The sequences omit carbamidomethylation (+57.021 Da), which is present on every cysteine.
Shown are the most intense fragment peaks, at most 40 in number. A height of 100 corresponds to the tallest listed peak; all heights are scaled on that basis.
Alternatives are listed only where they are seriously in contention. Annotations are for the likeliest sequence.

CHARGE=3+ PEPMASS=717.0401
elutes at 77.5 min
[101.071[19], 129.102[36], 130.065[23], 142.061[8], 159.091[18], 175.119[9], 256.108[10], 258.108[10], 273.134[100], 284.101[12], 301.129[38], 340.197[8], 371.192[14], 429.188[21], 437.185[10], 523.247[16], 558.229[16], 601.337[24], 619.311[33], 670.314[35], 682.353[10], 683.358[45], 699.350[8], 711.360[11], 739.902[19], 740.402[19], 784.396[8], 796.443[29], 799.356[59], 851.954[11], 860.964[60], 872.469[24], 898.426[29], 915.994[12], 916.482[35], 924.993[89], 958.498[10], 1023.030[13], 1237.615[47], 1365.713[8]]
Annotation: y1 at 175.119, y5 at 523.247, y6 at 670.314, y7 at 799.356, y8 at 898.426, y11 at 1237.615, y11^2 at 619.311, y12 at 1365.713, y12^2 at 683.358, y13^2 at 739.902, y14^2 at 796.443, y15^2 at 860.964, y16^2 at 924.993, b2 at 301.129, b3 at 429.188, b4 at 558.229, b6 at 784.396, b12^2 at 740.402, y15-H2O^2 at 851.954, y16-H2O^2 at 915.994, y16-NH3^2 at 916.482, b2-NH3 at 284.101, a2 at 273.134, precursor-NH3^3 at 711.360, QE internal at 258.108, KPN internal at 340.197, QEL internal at 371.192, immonium Q at 101.071, immonium W at 159.091
Putative IDs:
#1 NWQELIKPNKVEFSSSSR (99%)
Mods: none; Molecular formula: C95H149N27O30; Monoisotopic mass: 2148.0964 Da; Precursor mass error: +1.0 ppm; Share of listed intensity explained: 83%; Observed mass: 2148.098 Da; Order taken from the database: N1-W2, P8-K10

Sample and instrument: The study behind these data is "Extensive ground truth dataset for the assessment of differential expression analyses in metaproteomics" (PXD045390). Peptides were generated by digestion with trypsin. Instrument: Orbitrap Exploris 480, HCD.